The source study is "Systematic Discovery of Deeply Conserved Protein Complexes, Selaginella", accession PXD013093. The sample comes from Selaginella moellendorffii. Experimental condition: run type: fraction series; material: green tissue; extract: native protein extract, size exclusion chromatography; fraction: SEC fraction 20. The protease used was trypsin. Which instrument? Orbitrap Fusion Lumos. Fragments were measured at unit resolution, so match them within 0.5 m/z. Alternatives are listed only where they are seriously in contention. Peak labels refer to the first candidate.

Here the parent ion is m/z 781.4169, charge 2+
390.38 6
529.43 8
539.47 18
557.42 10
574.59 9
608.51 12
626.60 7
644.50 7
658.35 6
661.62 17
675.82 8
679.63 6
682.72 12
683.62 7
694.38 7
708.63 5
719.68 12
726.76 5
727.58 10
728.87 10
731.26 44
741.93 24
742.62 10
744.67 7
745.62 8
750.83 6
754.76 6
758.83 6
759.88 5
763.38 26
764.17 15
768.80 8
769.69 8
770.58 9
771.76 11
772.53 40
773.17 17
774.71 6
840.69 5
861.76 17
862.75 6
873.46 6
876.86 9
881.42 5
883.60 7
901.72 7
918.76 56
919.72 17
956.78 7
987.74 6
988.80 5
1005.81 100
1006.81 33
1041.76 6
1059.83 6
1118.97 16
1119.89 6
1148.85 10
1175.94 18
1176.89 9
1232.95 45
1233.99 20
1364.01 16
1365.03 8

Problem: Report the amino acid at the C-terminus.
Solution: Lysine (K)

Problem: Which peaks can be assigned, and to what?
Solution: 390.38 -> y4, 574.59 -> y6, 661.62 -> y7, 774.71 -> y8, 861.76 -> y9, 918.76 -> y10, 1005.81 -> y11, 1118.97 -> y12, 1175.94 -> y13, 1232.95 -> y14, 1364.01 -> y15, 682.72 -> y15^2, 731.26 -> y16^2, 557.42 -> b6, 644.50 -> b7, 1059.83 -> b12, 987.74 -> y11-H2O, 539.47 -> b6-H2O, 626.60 -> b7-H2O, 770.58 -> b9-H2O, 883.60 -> b10-H2O, 1041.76 -> b12-H2O, 529.43 -> a6, 772.53 -> precursor-H2O^2, 862.75 -> y9 M+1, 919.72 -> y10 M+1, 1006.81 -> y11 M+1, 1119.89 -> y12 M+1, 1176.89 -> y13 M+1, 1233.99 -> y14 M+1, 1365.03 -> y15 M+1

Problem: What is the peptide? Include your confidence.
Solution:
1. TPMGGLSGSLSALAATK (almost certain, 99%)

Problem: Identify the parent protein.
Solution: Acetyl-CoA C-acetyltransferase (SELMODRAFT_146037, D8RD07), residues 27 to 43 (not unique: other genes encoding it, 1).

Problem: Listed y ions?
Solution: y4, y6, y7, y8, y9, y10, y11, y12, y13, y14, y15 and y16.